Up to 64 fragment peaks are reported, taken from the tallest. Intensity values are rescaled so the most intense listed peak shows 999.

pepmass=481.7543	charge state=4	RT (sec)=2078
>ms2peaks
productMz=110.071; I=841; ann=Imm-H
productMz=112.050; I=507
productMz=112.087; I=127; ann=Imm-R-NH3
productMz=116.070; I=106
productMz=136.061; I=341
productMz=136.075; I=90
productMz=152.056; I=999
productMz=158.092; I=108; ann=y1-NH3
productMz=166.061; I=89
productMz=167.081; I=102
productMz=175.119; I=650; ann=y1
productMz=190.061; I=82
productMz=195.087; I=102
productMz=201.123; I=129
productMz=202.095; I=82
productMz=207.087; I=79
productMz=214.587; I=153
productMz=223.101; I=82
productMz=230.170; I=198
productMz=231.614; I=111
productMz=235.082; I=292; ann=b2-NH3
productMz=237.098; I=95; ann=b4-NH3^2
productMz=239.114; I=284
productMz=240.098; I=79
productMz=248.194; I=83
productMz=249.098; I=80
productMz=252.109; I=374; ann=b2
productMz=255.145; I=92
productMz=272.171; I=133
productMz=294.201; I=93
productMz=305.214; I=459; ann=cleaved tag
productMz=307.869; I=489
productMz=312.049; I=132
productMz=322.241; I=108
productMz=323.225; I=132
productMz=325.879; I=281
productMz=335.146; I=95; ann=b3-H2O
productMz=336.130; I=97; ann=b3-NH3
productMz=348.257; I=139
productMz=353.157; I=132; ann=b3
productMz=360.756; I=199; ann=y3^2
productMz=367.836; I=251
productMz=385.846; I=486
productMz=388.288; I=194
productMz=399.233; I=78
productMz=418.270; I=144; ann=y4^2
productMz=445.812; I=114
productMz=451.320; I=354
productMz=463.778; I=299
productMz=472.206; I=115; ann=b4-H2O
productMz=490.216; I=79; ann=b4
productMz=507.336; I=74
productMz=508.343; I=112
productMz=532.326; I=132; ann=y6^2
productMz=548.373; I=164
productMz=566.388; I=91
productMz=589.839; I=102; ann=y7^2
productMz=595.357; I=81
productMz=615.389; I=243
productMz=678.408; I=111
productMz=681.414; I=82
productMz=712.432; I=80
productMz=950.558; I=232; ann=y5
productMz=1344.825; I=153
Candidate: NHTHQQDIDDLK(tmtpro)R, confident
Mods: a TMTpro tag on K12
Chemical formula: C74[13C]7H131N25[15N]2O27
Theoretical neutral mass: 1922.9883 Da
Backbone bonds with an ion: 9 of 12
Protein's organism: Mus musculus
Observed mass: 1922.988 Da
Residues the ladder does not order: N1-H2, L11-K12

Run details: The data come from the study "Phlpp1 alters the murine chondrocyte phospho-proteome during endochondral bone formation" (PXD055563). Sample organism: Mus musculus. Experimental condition: material: chondrocytes; extract: phosphopeptide enriched (Fe-NTA); fraction: 01. Digestion: trypsin. Source instrument: Orbitrap Fusion Lumos.